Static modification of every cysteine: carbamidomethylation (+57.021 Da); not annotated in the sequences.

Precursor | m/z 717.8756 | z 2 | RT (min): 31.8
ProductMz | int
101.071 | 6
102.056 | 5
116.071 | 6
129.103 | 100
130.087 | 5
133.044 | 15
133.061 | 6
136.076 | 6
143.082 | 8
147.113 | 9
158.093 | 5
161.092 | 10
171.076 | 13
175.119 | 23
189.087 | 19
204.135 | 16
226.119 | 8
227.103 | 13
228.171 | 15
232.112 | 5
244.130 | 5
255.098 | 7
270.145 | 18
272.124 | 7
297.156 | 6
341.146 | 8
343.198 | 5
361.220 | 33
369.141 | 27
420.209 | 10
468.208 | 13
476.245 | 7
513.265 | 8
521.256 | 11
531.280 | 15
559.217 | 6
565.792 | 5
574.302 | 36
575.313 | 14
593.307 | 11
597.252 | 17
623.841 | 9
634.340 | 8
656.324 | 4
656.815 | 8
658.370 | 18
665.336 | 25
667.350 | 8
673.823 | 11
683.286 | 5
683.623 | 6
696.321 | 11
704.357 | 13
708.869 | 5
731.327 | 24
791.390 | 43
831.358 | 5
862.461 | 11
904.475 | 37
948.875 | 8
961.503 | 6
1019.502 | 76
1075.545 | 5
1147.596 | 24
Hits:
* TSVKDLSEVDSVR: 99%
Chemical formula: C59H103N17O24 | Monoisotopic mass: 1433.7362 Da | Precursor mass error: +0.3 ppm | Explained intensity: 48% | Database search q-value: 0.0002
Peak annotations: 175.119 -> y1; 361.220 -> y3; 476.245 -> y4; 575.313 -> y5; 704.357 -> y6; 791.390 -> y7; 904.475 -> y8; 1019.502 -> y9; 1147.596 -> y10; 574.302 -> y10 2+; 623.841 -> y11 2+; 667.350 -> y12 2+; 189.087 -> b2; 531.280 -> b5; 158.093 -> y1-NH3; 565.792 -> y10-NH3 2+; 171.076 -> b2-H2O; 270.145 -> b3-H2O; 513.265 -> b5-H2O; 161.092 -> a2; 708.869 -> precursor-H2O 2+; 228.171 -> int(VK); 244.130 -> int(KD); 343.198 -> int(VKD); 102.056 -> imm. E

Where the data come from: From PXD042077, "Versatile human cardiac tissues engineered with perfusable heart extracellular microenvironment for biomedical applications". Species sampled: Sus scrofa domesticus. Decellularized porcine heart extracellular matrix (HEM) hydrogel, used as a scaffold for engineered human cardiac tissues, was profiled by bottom-up proteomics. The design tests reproducibility across production batches from one donor (A#1–A#3) and across different donor hearts (A, B, C). Recorded for this sample: material: decellularized heart extracellular matrix hydrogel. The protease used was trypsin. Run on Q Exactive HF, fragmented with HCD.